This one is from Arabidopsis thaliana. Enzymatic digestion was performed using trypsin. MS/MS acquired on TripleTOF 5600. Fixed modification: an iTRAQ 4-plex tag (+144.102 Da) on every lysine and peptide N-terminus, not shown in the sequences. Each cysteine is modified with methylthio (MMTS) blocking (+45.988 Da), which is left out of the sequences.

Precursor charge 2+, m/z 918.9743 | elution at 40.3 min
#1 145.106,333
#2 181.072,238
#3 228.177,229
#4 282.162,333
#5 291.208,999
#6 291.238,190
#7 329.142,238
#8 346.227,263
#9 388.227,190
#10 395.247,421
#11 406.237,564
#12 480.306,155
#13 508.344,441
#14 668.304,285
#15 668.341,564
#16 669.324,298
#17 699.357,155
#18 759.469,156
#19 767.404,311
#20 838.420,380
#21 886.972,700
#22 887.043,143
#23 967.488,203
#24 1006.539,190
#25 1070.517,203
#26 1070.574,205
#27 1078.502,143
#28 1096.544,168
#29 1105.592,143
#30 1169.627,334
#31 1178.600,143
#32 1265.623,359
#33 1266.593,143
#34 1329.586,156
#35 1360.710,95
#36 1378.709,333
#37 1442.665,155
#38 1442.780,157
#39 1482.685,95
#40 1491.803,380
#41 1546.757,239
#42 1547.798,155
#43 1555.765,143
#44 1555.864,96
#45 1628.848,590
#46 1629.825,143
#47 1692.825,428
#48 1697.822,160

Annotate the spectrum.
329.142: QEA internal
388.227: y2-H2O
395.247: b2
406.237: y2
508.344: b3
767.404: y5
838.420: y6
967.488: y7
1006.539: b8-CH4SO
1078.502: y8-NH3
1169.627: b9
1329.586: y10
1442.665: y11
1555.765: y12

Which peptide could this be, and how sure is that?
HLLSM(ox)QEAVCIDK
How sure: 0.99

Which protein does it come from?
Beta-glucosidase 23 (BGLU23, Q9SR37), residues 447 to 459 (not unique: other genes encoding it, 1).

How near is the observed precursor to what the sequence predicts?
The m/z calculates to 918.9666, so the error is +8.3 ppm.